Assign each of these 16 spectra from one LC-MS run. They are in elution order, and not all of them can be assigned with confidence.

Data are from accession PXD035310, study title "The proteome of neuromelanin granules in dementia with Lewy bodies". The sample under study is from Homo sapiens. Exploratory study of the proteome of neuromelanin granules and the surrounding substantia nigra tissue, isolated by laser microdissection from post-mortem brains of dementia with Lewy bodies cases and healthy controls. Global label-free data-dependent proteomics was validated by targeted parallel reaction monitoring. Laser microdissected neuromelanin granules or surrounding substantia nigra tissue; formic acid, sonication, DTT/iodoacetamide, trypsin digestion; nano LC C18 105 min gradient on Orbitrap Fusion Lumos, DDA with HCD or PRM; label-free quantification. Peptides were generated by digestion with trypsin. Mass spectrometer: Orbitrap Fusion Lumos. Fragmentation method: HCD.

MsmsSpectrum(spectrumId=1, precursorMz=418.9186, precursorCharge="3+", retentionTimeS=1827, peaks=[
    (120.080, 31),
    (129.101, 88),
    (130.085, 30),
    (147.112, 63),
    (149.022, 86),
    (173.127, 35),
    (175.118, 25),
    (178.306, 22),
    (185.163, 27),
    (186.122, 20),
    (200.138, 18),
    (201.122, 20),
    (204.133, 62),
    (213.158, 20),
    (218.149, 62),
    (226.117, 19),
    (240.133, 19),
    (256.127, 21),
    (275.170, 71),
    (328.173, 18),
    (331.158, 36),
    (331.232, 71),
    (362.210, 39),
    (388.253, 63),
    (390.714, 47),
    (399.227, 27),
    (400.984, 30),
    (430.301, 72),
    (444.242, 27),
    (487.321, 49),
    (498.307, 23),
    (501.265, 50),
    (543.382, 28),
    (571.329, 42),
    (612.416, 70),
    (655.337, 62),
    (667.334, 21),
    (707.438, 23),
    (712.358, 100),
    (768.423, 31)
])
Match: [Carbamidomethyl]-LSKDPNIVIAK
How sure: 35%
Close rivals: LSKD[Carbamidomethyl]PNIVIAK 15%; LSK[Carbamidomethyl]DPNIVIAK 15%; anything else 35%
Positional isomers that this scan does not fully resolve.
Precursor neutral mass: 1253.734 Da
Marked peaks for the first candidate:
- y1, 147.112
- y2, 218.149
- y3, 331.232
- y4, 430.301
- y5, 543.382
- b4, 501.265
- b6, 712.358
- y1-H2O, 129.101
- y1-NH3, 130.085
- y2-H2O, 200.138
- y2-NH3, 201.122
- b2-H2O, 240.133
- internal-SKD, 331.158

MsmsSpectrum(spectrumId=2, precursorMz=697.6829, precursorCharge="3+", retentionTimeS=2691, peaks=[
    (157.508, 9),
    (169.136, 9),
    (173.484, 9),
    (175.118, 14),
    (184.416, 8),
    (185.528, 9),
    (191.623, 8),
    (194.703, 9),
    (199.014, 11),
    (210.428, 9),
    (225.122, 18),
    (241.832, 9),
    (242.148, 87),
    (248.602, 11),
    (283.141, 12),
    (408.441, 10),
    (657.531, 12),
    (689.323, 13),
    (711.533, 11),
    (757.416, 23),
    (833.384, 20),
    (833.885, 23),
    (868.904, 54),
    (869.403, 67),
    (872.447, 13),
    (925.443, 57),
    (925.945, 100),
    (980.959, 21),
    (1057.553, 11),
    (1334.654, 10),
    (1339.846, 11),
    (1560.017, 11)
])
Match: LQIASDENYK[Carbamidomethyl]DPTNLQGK
How sure: 35%
Close rivals: anything else 65%
Precursor neutral mass: 2090.027 Da
Marked peaks:
- y7, 757.416
- y8, 872.447
- y9, 1057.553
- y11, 1334.654
- y14²⁺, 833.384
- y15²⁺, 868.904
- y16²⁺, 925.443
- b2, 242.148
- y17-NH3²⁺, 980.959
- b2-NH3, 225.122
- y14²⁺ 13C, 833.885
- y15²⁺ 13C, 869.403
- y16²⁺ 13C, 925.945

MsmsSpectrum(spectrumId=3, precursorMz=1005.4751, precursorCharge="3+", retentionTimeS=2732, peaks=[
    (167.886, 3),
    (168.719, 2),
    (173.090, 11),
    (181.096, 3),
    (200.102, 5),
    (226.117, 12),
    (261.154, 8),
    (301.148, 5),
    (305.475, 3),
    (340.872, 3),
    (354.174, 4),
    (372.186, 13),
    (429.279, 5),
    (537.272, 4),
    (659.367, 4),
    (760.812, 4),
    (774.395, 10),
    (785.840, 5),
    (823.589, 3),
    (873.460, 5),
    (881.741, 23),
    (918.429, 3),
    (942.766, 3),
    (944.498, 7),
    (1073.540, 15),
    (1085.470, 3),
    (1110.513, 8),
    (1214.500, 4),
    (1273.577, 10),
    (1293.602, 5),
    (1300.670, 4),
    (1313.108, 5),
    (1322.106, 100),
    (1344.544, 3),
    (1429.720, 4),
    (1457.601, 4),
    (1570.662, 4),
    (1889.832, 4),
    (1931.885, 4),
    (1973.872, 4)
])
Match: ATAQPPTETGESSQAEENIEAVDETK[Carbamidomethyl]PK
How sure: 35%
Close rivals: anything else 65%
Precursor neutral mass: 3013.403 Da
Marked peaks:
- y3, 429.279
- y5, 659.367
- y6, 774.395
- y7, 873.460
- y8, 944.498
- y9, 1073.540
- y9²⁺, 537.272
- y11, 1300.670
- y12, 1429.720
- y17, 1931.885
- y23²⁺, 1273.577
- y24²⁺, 1322.106
- b2, 173.090
- b4, 372.186
- y24-H2O²⁺, 1313.108
- b3-H2O, 226.117
- b4-H2O, 354.174
- internal-AQ, 200.102
- internal-TAQ, 301.148

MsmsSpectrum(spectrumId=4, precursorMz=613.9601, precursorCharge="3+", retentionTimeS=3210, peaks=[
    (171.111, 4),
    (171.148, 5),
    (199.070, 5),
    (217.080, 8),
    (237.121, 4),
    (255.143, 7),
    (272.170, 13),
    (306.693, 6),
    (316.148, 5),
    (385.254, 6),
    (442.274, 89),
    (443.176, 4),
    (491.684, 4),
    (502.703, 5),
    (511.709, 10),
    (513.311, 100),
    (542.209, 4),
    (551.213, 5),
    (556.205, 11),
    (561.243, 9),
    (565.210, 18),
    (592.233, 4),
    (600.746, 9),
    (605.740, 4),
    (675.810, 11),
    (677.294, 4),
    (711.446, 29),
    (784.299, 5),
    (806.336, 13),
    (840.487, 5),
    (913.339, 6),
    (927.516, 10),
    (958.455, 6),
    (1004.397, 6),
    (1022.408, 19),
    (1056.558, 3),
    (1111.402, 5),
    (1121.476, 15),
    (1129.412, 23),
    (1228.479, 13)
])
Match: GQDH[Oxidation]C[Carbamidomethyl]GIESEVVAGIPR
How sure: 70%
Close rivals: anything else 30%
Precursor neutral mass: 1838.858 Da
Marked peaks:
- y2, 272.170
- y3, 385.254
- y4, 442.274
- y5, 513.311
- y6²⁺, 306.693
- y7, 711.446
- y8, 840.487
- y9, 927.516
- y10, 1056.558
- b7, 784.299
- b8, 913.339
- b10, 1129.412
- b10²⁺, 565.210
- b11, 1228.479
- y2-NH3, 255.143
- b9-H2O²⁺, 491.684
- b10-H2O, 1111.402
- b10-H2O²⁺, 556.205
- b11-H2O²⁺, 605.740
- internal-GI, 171.111
- internal-ES-H2O, 199.070
- internal-ES, 217.080
- internal-SEV, 316.148

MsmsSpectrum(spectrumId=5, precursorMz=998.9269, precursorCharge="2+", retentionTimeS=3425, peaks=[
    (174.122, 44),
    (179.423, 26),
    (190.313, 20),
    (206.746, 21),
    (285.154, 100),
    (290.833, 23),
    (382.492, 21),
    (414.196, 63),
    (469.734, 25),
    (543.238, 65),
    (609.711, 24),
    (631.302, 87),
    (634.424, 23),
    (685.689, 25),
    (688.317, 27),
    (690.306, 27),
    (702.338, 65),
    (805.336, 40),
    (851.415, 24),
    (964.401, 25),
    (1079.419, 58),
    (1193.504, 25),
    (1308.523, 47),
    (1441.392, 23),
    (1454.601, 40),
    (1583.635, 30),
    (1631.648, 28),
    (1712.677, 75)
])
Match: [Carbamidomethyl]-VQEEFDIDM[Oxidation]DAPETER
How sure: 75%
Close rivals: anything else 25%
Precursor neutral mass: 1995.839 Da
Marked peaks:
- y5, 631.302
- y6, 702.338
- y8, 964.401
- y9, 1079.419
- y12, 1454.601
- y13, 1583.635
- y14, 1712.677
- b2, 285.154
- b3, 414.196
- b4, 543.238
- b5, 690.306
- b6, 805.336

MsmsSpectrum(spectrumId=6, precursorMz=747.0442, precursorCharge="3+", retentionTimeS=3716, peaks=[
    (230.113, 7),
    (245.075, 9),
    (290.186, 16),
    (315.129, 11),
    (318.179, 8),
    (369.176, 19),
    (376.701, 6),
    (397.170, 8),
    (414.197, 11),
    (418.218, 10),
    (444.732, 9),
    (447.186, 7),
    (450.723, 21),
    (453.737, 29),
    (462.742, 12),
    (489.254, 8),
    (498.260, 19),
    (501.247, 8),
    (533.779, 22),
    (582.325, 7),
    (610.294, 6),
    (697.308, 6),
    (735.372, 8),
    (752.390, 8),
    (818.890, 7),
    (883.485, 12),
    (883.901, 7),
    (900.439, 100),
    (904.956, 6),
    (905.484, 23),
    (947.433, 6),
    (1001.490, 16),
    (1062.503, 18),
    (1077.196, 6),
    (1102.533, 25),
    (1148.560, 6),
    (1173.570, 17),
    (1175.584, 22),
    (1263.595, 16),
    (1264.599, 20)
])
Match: QADVPAAVTAAAATTPAAED[Carbamidomethyl]AAAK
How sure: 20%
Close rivals: QADVPAAVTAAAATTPAAE[Carbamidomethyl]DAAAK 15%; anything else 65%
Positional isomers that this scan does not fully resolve.
Precursor neutral mass: 2238.111 Da
Marked peaks for the first candidate:
- y9, 900.439
- y9²⁺, 450.723
- y10, 1001.490
- y10²⁺, 501.247
- y11, 1102.533
- y12, 1173.570
- b3, 315.129
- b4, 414.197
- b8, 752.390
- y20-NH3²⁺, 904.956
- b4-NH3, 397.170
- internal-PAAE, 369.176

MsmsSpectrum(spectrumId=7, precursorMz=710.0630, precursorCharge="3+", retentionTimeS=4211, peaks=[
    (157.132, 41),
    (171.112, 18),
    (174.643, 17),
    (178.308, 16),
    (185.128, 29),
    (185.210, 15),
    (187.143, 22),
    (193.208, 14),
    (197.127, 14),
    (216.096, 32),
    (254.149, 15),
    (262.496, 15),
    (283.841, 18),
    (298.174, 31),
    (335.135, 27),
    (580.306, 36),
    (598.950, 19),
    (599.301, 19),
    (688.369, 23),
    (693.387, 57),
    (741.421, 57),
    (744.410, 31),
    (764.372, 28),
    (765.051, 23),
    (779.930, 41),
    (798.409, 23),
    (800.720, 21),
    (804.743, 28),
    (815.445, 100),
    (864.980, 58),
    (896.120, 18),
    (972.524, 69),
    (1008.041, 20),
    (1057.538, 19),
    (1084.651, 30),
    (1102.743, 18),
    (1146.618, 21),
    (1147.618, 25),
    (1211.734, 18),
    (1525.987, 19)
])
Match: IASQVAALDLGYK[Carbamidomethyl]PGVEAIR
How sure: 35%
Close rivals: anything else 65%
Precursor neutral mass: 2127.167 Da
Marked peaks:
- y7, 741.421
- y10, 1146.618
- y13²⁺, 744.410
- y14²⁺, 779.930
- y15²⁺, 815.445
- y16²⁺, 864.980
- y18²⁺, 972.524
- y19²⁺, 1008.041
- b2, 185.128
- b3-H2O, 254.149
- a2, 157.132
- internal-VA, 171.112
- internal-SQ, 216.096
- y10 13C, 1147.618

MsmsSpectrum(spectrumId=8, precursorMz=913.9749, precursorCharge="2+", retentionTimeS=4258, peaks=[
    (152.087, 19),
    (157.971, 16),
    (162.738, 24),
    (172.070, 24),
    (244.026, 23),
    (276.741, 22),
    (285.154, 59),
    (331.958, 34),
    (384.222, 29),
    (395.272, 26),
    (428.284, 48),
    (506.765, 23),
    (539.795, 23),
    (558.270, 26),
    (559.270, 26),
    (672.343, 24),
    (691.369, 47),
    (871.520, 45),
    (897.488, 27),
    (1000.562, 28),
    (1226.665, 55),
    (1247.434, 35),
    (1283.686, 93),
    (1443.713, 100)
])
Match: [Carbamidomethyl]-GGLVC[Carbamidomethyl]GPEPLVAGSTLSR
How sure: 35%
Close rivals: anything else 65%
Precursor neutral mass: 1825.935 Da
Marked peaks:
- y7, 691.369
- y10, 1000.562
- y12, 1226.665
- y13, 1283.686
- y14, 1443.713
- b2, 172.070
- b3, 285.154
- b4, 384.222

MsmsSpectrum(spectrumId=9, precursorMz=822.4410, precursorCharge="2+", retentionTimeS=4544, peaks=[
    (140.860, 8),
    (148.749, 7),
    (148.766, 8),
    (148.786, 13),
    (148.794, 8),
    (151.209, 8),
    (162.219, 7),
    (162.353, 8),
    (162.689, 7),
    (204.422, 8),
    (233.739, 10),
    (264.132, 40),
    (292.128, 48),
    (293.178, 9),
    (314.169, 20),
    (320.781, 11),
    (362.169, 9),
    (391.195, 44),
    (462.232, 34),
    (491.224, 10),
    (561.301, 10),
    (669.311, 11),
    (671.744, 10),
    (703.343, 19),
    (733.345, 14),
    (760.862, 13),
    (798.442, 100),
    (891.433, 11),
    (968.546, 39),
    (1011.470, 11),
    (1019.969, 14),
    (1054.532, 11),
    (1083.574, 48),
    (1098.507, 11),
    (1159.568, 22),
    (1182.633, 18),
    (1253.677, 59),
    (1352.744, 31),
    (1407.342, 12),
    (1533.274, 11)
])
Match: [Carbamidomethyl]-AYVAVDGIPQGVLER
How sure: 70%
Close rivals: anything else 30%
Precursor neutral mass: 1642.867 Da
Marked peaks:
- y7, 798.442
- y9, 968.546
- y10, 1083.574
- y11, 1182.633
- y12, 1253.677
- y13, 1352.744
- b2, 292.128
- b3, 391.195
- b4, 462.232
- b5, 561.301
- b7, 733.345
- a2, 264.132

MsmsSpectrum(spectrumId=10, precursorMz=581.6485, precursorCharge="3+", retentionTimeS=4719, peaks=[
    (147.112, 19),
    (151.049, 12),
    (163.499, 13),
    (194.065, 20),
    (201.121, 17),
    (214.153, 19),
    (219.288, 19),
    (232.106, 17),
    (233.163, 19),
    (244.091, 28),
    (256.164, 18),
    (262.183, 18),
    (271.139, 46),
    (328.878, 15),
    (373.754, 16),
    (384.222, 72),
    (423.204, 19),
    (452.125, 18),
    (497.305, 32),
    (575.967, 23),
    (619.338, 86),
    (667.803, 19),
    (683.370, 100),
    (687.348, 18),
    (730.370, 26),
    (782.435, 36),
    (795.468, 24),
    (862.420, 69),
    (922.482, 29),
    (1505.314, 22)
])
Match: [Carbamidomethyl]-VNIIGEVVDQGSTNLK
How sure: 75%
Close rivals: anything else 25%
Precursor neutral mass: 1741.924 Da
Marked peaks:
- y1, 147.112
- y6, 619.338
- y8, 862.420
- b2, 271.139
- b3, 384.222
- b4, 497.305
- b6, 683.370
- b7, 782.435
- y7-NH3, 730.370
- y8-NH3²⁺, 423.204
- precursor-NH3³⁺, 575.967
- internal-DQ, 244.091

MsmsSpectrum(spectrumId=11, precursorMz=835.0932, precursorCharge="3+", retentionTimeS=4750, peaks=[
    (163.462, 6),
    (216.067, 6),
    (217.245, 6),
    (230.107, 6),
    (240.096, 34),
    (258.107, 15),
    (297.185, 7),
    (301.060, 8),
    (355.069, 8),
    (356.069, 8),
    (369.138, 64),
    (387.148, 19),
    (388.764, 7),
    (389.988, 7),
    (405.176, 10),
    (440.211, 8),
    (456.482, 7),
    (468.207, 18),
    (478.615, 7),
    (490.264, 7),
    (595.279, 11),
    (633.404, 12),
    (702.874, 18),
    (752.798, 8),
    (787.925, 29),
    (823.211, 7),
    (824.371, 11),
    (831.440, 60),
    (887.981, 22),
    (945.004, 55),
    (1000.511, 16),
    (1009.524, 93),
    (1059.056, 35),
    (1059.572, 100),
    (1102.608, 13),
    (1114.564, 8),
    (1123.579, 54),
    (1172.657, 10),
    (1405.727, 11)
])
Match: EQEVENLSGLSTNPEKDIFVVR
How sure: 90%
PTMs: none
Precursor error: -1.0 ppm
From protein: Lysosome-associated membrane glycoprotein 5 (LAMP5, Q9UJQ1)
Location: 30-51
Precursor neutral mass: 2502.258 Da
Residues the ladder does not order: E1-Q2, G9-L10, S11-N13, P14-D17, I18-R22
Marked peaks:
- y5, 633.404
- y9, 1102.608
- y12²⁺, 702.874
- y14²⁺, 787.925
- y15²⁺, 831.440
- y16²⁺, 887.981
- y17²⁺, 945.004
- y18²⁺, 1009.524
- y19²⁺, 1059.056
- y20²⁺, 1123.579
- b2, 258.107
- b3, 387.148
- y18-H2O²⁺, 1000.511
- y20-H2O²⁺, 1114.564
- b2-H2O, 240.096
- b3-H2O, 369.138
- b4-H2O, 468.207
- b7-H2O, 824.371

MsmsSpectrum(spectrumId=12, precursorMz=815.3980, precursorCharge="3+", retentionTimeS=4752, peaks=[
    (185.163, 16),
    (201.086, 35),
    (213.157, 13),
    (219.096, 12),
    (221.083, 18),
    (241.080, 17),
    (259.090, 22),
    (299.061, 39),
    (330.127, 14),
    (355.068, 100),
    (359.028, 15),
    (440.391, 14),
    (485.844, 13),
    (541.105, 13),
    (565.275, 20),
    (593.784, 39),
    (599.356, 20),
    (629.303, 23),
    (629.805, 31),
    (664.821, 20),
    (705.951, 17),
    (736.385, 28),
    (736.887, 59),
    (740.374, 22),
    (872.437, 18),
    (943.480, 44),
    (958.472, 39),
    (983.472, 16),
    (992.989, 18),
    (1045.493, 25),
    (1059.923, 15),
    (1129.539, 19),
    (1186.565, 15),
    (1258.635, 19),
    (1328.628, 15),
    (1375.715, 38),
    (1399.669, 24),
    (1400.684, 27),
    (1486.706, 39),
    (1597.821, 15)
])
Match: RLSLESEGAGEGAAASPELSALEEA
How sure: 90%
PTMs: none
Precursor error: +0.3 ppm
From protein: Tubulin polymerization-promoting protein (TPPP, O94811)
Location: 30-54
Precursor neutral mass: 2443.172 Da
Residues the ladder does not order: R1-G8, G10-E11, P17-E23, E24-A25
Marked peaks:
- y2, 219.096
- y9, 958.472
- y10, 1045.493
- b8, 872.437
- b9, 943.480
- b11, 1129.539
- b11²⁺, 565.275
- b12, 1186.565
- b12²⁺, 593.784
- b13²⁺, 629.303
- b14, 1328.628
- b14²⁺, 664.821
- b15, 1399.669
- b16, 1486.706
- y2-H2O, 201.086
- y3-H2O, 330.127
- b10-NH3, 983.472
- internal-EE-H2O, 241.080
- internal-EE, 259.090
- b13²⁺ 13C, 629.805
- b15 13C, 1400.684

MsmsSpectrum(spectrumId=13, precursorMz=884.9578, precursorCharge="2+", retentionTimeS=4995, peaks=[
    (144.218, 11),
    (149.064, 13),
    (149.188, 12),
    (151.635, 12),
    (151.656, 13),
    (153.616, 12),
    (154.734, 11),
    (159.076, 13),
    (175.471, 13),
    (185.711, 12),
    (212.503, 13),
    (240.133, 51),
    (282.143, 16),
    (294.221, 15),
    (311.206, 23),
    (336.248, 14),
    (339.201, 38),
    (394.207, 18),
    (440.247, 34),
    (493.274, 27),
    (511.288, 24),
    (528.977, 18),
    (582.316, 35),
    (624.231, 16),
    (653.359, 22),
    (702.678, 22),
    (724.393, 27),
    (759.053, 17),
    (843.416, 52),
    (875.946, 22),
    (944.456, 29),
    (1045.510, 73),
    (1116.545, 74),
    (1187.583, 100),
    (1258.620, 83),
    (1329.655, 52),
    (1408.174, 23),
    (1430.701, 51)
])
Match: PAAVTAAAATTPAAEDAAAK
How sure: 90%
PTMs: none
Precursor error: +0.4 ppm
From protein: Neuromodulin (GAP43, P17677)
Location: 171-190
Precursor neutral mass: 1767.901 Da
Residues the ladder does not order: P1-A3, P12-K20
Marked peaks:
- y9, 843.416
- y10, 944.456
- y11, 1045.510
- y12, 1116.545
- y13, 1187.583
- y14, 1258.620
- y15, 1329.655
- y16, 1430.701
- b3, 240.133
- b4, 339.201
- b5, 440.247
- b6, 511.288
- b7, 582.316
- b8, 653.359
- b9, 724.393
- b6-H2O, 493.274
- a4, 311.206
- precursor-H2O²⁺, 875.946

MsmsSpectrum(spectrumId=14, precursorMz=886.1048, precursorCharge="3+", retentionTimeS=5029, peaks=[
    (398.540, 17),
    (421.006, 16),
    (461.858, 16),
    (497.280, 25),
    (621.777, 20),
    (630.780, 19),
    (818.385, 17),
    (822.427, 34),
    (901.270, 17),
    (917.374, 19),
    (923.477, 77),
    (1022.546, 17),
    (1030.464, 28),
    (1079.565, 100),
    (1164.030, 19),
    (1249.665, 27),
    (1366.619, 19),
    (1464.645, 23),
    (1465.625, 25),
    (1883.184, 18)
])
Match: no reliable match
Precursor neutral mass: 2655.293 Da

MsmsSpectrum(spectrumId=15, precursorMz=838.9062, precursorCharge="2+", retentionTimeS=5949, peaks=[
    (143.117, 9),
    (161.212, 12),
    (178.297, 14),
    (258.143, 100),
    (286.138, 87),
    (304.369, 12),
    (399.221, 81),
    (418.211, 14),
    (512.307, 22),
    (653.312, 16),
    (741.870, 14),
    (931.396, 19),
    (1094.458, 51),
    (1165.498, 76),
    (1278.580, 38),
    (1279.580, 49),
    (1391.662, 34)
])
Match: [Carbamidomethyl]-DLLIAYYDVDYEK
How sure: 65%
Close rivals: D[Carbamidomethyl]LLIAYYDVDYEK 5%; anything else 30%
Positional isomers that this scan does not fully resolve.
Precursor neutral mass: 1675.798 Da
Marked peaks for the first candidate:
- y5, 653.312
- y7, 931.396
- y8, 1094.458
- y9, 1165.498
- y10, 1278.580
- y11, 1391.662
- b2, 286.138
- b3, 399.221
- b4, 512.307
- a2, 258.143
- y10 13C, 1279.580

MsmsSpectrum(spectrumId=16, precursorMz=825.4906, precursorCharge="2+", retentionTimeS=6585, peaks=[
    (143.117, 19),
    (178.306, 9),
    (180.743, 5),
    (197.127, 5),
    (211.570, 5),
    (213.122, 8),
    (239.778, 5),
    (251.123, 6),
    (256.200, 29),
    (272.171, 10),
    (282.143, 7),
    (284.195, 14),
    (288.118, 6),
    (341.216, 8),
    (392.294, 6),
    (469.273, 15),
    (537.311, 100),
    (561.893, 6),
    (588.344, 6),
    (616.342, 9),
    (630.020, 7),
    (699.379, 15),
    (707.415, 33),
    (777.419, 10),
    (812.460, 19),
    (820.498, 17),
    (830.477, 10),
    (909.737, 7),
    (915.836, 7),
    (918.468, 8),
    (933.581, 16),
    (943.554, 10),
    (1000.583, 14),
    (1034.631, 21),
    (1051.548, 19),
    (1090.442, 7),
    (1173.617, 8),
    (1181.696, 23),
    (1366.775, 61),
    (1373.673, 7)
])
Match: [Carbamidomethyl]-LLGQFTLIGIPPAPR
How sure: 60%
Close rivals: anything else 40%
Precursor neutral mass: 1648.967 Da
Marked peaks:
- y2, 272.171
- y5, 537.311
- y7, 707.415
- y8, 820.498
- y9, 933.581
- y10, 1034.631
- y11, 1181.696
- y13, 1366.775
- b2, 284.195
- b3, 341.216
- b4, 469.273
- b5, 616.342
- b7, 830.477
- b8, 943.554
- b9, 1000.583
- b6-H2O, 699.379
- b7-H2O, 812.460
- a1, 143.117
- a2, 256.200
- a5, 588.344